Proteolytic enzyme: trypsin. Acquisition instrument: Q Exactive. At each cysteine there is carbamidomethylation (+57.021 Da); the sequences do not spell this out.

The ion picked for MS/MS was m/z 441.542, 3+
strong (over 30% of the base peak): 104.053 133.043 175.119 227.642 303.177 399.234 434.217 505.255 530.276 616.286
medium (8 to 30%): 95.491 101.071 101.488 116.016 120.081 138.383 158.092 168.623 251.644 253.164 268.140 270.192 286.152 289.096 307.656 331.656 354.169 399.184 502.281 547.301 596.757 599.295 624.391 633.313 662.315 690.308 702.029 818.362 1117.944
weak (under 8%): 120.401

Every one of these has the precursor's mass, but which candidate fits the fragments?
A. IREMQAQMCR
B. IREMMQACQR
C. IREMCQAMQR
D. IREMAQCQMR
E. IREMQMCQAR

The answer is C. Matching the b and y ions to the spectrum gives 4 for A, 7 for B, 10 for C, 5 for D and 4 for E.

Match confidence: very strong, 99%
Fragment annotation:
ion	m/z
y1	175.119
y2	303.177
y3	434.217
y4	505.255
y5	633.313
b2	270.192
b3	399.234
b4	530.276
b5	690.308
b6	818.362
y1-NH3	158.092
y2-NH3	286.152
y5-NH3	616.286
y9-NH3²⁺	596.757
b2-NH3	253.164
a4	502.281
a5	662.315
internal CQ	289.096
imm Q	101.071
imm M	104.053
imm C(cam)	133.043